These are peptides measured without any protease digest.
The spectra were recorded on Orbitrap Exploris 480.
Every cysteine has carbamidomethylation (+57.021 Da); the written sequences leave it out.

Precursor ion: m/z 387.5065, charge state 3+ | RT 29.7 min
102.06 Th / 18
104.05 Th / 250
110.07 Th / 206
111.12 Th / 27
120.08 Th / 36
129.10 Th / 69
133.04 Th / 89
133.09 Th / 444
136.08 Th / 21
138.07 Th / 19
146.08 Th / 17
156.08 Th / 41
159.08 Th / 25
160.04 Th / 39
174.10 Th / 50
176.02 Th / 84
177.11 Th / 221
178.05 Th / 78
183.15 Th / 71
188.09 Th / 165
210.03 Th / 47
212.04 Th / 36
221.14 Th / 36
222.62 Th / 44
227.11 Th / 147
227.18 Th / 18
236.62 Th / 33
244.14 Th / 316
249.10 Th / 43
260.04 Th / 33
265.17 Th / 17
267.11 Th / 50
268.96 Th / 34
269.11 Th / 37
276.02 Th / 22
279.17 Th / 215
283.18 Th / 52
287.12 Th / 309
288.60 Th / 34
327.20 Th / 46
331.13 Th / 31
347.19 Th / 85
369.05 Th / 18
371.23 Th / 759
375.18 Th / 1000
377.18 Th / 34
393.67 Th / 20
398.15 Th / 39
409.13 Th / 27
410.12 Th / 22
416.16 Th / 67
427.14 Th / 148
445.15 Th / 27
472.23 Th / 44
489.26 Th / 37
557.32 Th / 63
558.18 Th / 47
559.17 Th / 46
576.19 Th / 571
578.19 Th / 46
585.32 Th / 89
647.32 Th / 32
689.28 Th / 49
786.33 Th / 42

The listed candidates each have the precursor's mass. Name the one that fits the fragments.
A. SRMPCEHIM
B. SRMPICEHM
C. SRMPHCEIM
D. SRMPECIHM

Candidate B, SRMPICEHM.

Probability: 99%
Ion assignments: imm(E) 102.06; imm(M) 104.05; imm(H) 110.07; imm(C(cam)) 133.04; b3++ 188.09; b2-NH3+ 227.11; b4++ 236.62; b2+ 244.14; int EH-H2O 249.10; int EH 267.11; y2-H2O+ 269.11; y2+ 287.12; y4++ 288.60; a3+ 347.19; b3+ 375.18; y6++ 393.67; y3-H2O+ 398.15; int CEH-H2O 409.13; y3+ 416.16; int CEH 427.14; b4+ 472.23; a5+ 557.32; y4-H2O+ 558.18; y4+ 576.19; b5+ 585.32; y5+ 689.28; y6+ 786.33